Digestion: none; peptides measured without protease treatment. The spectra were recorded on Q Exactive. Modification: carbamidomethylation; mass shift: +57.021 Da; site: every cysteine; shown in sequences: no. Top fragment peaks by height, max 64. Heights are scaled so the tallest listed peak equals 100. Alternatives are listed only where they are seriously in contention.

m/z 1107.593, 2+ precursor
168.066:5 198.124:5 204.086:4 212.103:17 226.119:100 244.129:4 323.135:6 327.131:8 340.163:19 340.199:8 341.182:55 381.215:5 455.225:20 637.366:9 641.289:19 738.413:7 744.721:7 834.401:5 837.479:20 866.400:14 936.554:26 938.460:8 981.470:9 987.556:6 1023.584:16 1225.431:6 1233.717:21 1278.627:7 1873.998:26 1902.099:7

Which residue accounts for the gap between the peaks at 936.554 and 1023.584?
For a gap of 87.030, the match is serine (S), with residue mass 87.032.

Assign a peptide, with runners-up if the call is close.
PNKPTVTVVSPLPNDSINPQP
Confidence: 99%
Other candidates: none

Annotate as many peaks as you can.
b2 212.103
y2-H2O 226.119
y2 244.129
internal-PND 327.131
internal-NPQ 340.163
b3 340.199
y3 341.182
y4 455.225
b6 637.366
internal-PNDSIN 641.289
b7 738.413
b8 837.479
y8-H2O 866.400
b9 936.554
y9 981.470
b10 1023.584
b12 1233.717
y12 1278.627
b18 1873.998